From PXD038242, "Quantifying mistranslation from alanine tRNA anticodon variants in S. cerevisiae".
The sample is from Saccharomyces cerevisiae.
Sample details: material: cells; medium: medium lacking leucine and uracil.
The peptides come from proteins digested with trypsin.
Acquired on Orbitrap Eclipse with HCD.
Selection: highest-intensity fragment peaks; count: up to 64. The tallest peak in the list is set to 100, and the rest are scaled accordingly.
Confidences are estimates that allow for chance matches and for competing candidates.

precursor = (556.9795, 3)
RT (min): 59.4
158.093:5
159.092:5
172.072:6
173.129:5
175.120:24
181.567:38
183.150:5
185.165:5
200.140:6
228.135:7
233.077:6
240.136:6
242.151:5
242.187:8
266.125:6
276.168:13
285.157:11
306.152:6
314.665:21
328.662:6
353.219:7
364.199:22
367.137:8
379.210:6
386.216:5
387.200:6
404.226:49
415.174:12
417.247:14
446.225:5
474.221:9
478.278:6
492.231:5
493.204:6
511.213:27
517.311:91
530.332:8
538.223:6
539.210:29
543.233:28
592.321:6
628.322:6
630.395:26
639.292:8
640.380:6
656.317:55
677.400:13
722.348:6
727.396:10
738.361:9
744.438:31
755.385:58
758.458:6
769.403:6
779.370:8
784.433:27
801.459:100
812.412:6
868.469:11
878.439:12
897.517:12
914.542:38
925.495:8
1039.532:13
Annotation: 175.120 = y1 | 276.168 = y2 | 404.226 = y3 | 517.311 = y4 | 630.395 = y5 | 744.438 = y6 | 801.459 = y7 | 914.542 = y8 | 415.174 = b3 | 543.233 = b4 | 656.317 = b5 | 328.662 = b5++ | 755.385 = b6 | 868.469 = b7 | 925.495 = b8 | 1039.532 = b9 | 158.093 = y1-NH3 | 386.216 = y3-H2O | 387.200 = y3-NH3 | 784.433 = y7-NH3 | 897.517 = y8-NH3 | 639.292 = b5-NH3 | 738.361 = b6-NH3 | 628.322 = a5 | 172.072 = int. GN | 200.140 = int. NL-CO | 228.135 = int. NL | 242.151 = int. QL | 266.125 = int. HQ | 285.157 = int. IGN | 379.210 = int. HQL | 478.278 = int. HQLV
Sequence: YNHQLVIGNLLQTR (near certain)
Mods: none; Calculated mass: 1667.9107 Da; Precursor error: +3.6 ppm; Share of listed intensity explained: 68%; Cleavages seen: 11 of 13; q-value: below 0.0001; Taxon: Saccharomyces cerevisiae; Neutral mass: 1667.917 Da; Order not shown by the fragments: Y1-H3